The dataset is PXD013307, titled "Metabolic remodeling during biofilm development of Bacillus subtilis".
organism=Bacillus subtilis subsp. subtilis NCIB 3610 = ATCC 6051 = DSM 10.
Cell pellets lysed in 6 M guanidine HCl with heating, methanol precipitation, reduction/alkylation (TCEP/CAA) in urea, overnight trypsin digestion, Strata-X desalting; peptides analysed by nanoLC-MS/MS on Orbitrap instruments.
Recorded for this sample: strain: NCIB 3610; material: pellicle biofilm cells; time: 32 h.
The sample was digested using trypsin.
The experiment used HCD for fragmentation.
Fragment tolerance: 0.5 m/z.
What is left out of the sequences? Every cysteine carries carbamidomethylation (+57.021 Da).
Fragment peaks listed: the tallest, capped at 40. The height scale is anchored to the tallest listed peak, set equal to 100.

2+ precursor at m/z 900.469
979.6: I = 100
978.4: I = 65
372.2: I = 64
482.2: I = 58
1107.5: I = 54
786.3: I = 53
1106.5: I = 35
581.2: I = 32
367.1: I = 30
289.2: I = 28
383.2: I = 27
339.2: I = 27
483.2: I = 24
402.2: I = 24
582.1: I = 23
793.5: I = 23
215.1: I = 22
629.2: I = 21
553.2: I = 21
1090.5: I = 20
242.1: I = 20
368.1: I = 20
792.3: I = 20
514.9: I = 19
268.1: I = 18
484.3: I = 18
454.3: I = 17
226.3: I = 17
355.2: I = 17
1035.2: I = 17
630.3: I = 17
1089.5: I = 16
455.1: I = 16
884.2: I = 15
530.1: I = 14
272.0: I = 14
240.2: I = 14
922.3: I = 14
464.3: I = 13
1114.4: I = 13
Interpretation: D(-h2o)GLVDVLQGEYNLLNR
Chance of being right: 0.80
Measured neutral mass: 1798.923 Da
Fragment assignments: 978.4: y(8), 482.2: b(5), 1106.5: y(9), 581.2: b(6), 367.1: b(4), 289.2: y(2), 339.2: a(4), 483.2: b(5) M+1, 402.2: y(3), 629.2: y(5), 553.2: a(6), 792.3: y(6), 268.1: b(3), 454.3: a(5), 1089.5: y(9)-NH3, 272.0: y(2)-NH3, 240.2: a(3), 464.3: b(5)-H2O